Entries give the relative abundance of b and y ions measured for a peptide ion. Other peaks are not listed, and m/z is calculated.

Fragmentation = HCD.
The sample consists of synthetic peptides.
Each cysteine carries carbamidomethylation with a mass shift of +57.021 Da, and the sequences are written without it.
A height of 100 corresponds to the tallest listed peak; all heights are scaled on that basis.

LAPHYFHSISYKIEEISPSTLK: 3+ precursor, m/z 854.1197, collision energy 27
147.113 29 y1
185.128 25 b2
260.197 12 y2
361.245 11 y3
419.240 14 b4
545.329 40 y5
577.293 16 b10++
582.303 17 b5
622.858 22 y11++
632.361 49 y6
722.872 23 b12++
729.372 15 b6
745.445 31 y7
779.414 36 b13++
804.448 12 y14++
843.936 18 b14++
847.964 16 y15++
874.488 37 y8
908.457 14 b15++
990.028 29 y17++
1003.531 100 y9
1008.515 14 b17++
1066.547 21 b9
1071.560 64 y18++
1116.615 70 y10
1140.089 20 y19++
1188.615 39 y20++

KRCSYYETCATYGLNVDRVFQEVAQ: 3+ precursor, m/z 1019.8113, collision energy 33
147.076 100 y1
218.114 73 y2
285.203 5 b2
317.182 7 y3
494.221 4 b7++
544.745 8 b8++
574.283 3 y5
624.760 9 b9++
695.329 7 b5
710.803 14 b11++
792.334 5 b12++
820.845 10 b13++
858.393 10 b6
877.387 8 b14++
934.409 4 b15++
976.521 7 y8
987.435 18 b7
1088.483 7 b8
1091.548 9 y9
1119.507 18 b18++
1169.041 6 b19++
1190.616 4 y10
1242.575 10 b20++
1304.659 8 y11
1306.605 15 b21++
1307.100 11 y22++
1371.126 44 b22++
1420.660 5 b23++

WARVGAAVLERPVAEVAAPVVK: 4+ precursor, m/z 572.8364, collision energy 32
147.113 20 y1
173.128 4 y3++
221.655 8 y4++
246.181 13 y2
342.226 4 y7++
406.232 4 b8++
442.302 36 y4
513.340 21 y5
584.377 41 y6
605.346 7 b11++
641.352 14 b6
682.898 25 y13++
701.420 15 y21+++
703.407 11 b13++
712.389 49 b7
738.925 25 b14++
739.440 84 y14++
788.975 12 y15++
803.447 100 b15++
811.457 17 b8
852.981 10 b16++
888.499 6 b17++

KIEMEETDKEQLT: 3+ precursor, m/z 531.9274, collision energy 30
120.066 100 y1
233.150 11 y2
242.186 8 b2
371.229 14 b3
380.681 1 b6++
417.714 1 y7++
431.205 1 b7++
502.269 16 b4
552.766 2 b9++
617.287 17 b10++
618.346 3 y5
631.312 23 b5
681.316 45 b11++
733.373 8 y6
737.858 12 b12++
760.355 18 b6
834.420 8 y7
861.402 6 b7
976.429 18 b8
1104.524 4 b9
1233.567 4 b10

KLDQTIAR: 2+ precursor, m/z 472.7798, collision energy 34
175.119 26 y1
242.186 7 b2
246.156 7 y2
357.213 6 b3
359.240 6 y3
460.288 17 y4
586.320 1 b5
588.346 39 y5
703.373 100 y6
816.457 74 y7

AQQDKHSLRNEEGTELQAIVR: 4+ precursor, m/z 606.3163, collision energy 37
175.119 33 y1
200.103 23 b2
229.658 2 y4++
274.187 24 y2
328.162 5 b3
387.271 31 y3
443.188 7 b4
458.309 100 y4
498.575 3 b13+++
532.257 4 b14+++
571.283 3 b5
575.271 6 b15+++
586.367 83 y5
589.805 2 b10++
654.326 10 b11++
699.451 22 y6
708.342 2 b6
718.847 13 b12++
747.358 21 b13++
797.882 23 b14++
828.494 6 y7
857.958 8 y15++
862.403 56 b15++
908.458 2 b8
918.945 7 b16++
926.487 3 y16++
986.563 2 y9
1064.560 2 b9
1307.645 2 b11

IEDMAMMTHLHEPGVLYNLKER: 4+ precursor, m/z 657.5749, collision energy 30
175.119 12 y1
243.134 63 b2
304.162 5 y2
358.161 36 b3
411.727 9 y6++
432.257 7 y3
468.269 14 y7++
568.978 6 y14+++
594.840 71 y10++
602.660 8 y15+++
646.340 14 y16+++
659.383 17 y5
690.020 25 y17+++
713.699 50 y18+++
727.891 16 y12++
757.380 27 y19+++
784.433 8 y13++
795.722 100 y20+++
822.447 36 y6
838.736 24 y21+++
852.963 11 y14++
903.487 21 y15++
935.531 28 y7
969.007 17 y16++
1034.527 18 y17++
1070.046 23 y18++
1188.674 26 y10

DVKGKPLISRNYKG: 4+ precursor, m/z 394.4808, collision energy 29
204.134 7 y2
215.103 11 b2
264.661 4 b5++
313.187 6 b6++
343.198 2 b3
349.870 92 y9+++
362.690 12 y6++
365.561 2 b10+++
367.198 2 y3
369.729 3 b7++
392.568 2 y10+++
400.219 9 b4
403.575 7 b11+++
411.575 14 y11+++
419.233 55 y7++
454.273 100 y12+++
457.930 9 b12+++
475.775 42 y8++
487.296 13 y13+++
500.628 2 b13+++
524.301 79 y9++
528.314 11 b5
588.348 5 y10++
604.859 3 b11++
616.859 13 y11++
637.342 1 y5
680.907 2 y12++
686.391 1 b12++
724.374 13 y6
738.451 1 b7
837.458 10 y7
950.542 3 y8
1047.595 3 y9

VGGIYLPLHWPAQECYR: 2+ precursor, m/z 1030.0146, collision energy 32
175.119 7 y1
214.119 7 b3
327.203 15 b4
490.266 15 b5
498.213 7 y3
555.245 2 y8++
603.350 6 b6
623.775 11 y9++
627.255 3 y4
680.317 2 y10++
700.403 3 b7
728.843 26 y11++
755.314 3 y5
785.385 10 y12++
813.487 2 b8
826.351 3 y6
866.917 4 y13++
923.404 92 y7
950.546 12 b9
951.970 3 y15++
980.480 2 y16++
1109.483 50 y8
1136.625 9 b10
1246.542 30 y9
1304.715 1 b12
1359.626 8 y10
1456.679 100 y11
1569.763 8 y12
1732.826 6 y13

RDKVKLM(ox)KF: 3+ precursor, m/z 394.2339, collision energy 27
166.086 82 y1
200.619 1 b3++
250.153 17 b4++
272.135 33 b2
277.654 3 y4++
294.181 25 y2
314.200 51 b5++
341.701 16 y5++
370.742 23 b6++
391.236 7 y6++
400.230 59 b3
441.217 16 y3
444.260 33 b7++
455.283 13 y7++
499.299 46 b4
508.308 100 b8++
512.797 2 y8++
554.301 32 y4
627.394 15 b5
682.396 18 y5
740.478 10 b6
781.464 1 y6
887.513 2 b7

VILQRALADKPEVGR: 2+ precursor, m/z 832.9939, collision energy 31
175.119 9 y1
213.160 6 b2
232.140 3 y2
326.244 1 b3
331.209 17 y3
460.251 1 y4
557.304 8 y5
606.346 1 y11++
610.404 5 b5
667.893 1 b12++
670.376 1 y12++
681.441 1 b6
685.399 100 y6
717.427 1 b13++
726.918 2 y13++
794.525 2 b7
800.426 3 y7
865.562 2 b8
871.463 4 y8
980.589 81 b9
984.547 3 y9
1055.584 6 y10
1108.684 6 b10
1334.779 5 b12
1490.869 2 b14

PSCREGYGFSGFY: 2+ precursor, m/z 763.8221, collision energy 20
182.081 11 y1
185.092 5 b2
329.150 19 y2
386.171 6 y3
425.679 1 b7++
454.190 1 b8++
473.203 14 y4
501.224 5 b4
527.724 5 b9++
571.240 19 b10++
599.751 43 b11++
620.271 3 y5
630.266 9 b5
671.780 2 y11++
673.285 100 b12++
677.293 8 y6
687.288 6 b6
715.296 3 y12++
840.356 3 y7
850.351 15 b7
897.378 3 y8
907.373 7 b8
1026.420 3 y9
1054.441 22 b9
1141.473 9 b10
1182.521 2 y10
1198.495 18 b11
1342.552 4 y11
1345.563 5 b12
1429.584 5 y12

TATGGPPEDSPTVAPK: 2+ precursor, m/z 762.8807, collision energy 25
147.113 6 y1
173.092 11 b2
244.166 22 y2
274.140 5 b3
315.203 22 y3
331.161 2 b4
388.183 10 b5
485.235 3 b6
520.767 2 y10++
569.293 100 y11++
597.804 9 y12++
612.372 5 y6
626.314 6 y13++
676.838 28 y14++
699.404 7 y7
711.331 2 b8
814.430 4 y8
1040.526 18 y10
1137.579 20 y11
1194.600 7 y12
1210.559 4 b13
1251.622 8 y13
1281.596 5 b14
1352.669 2 y14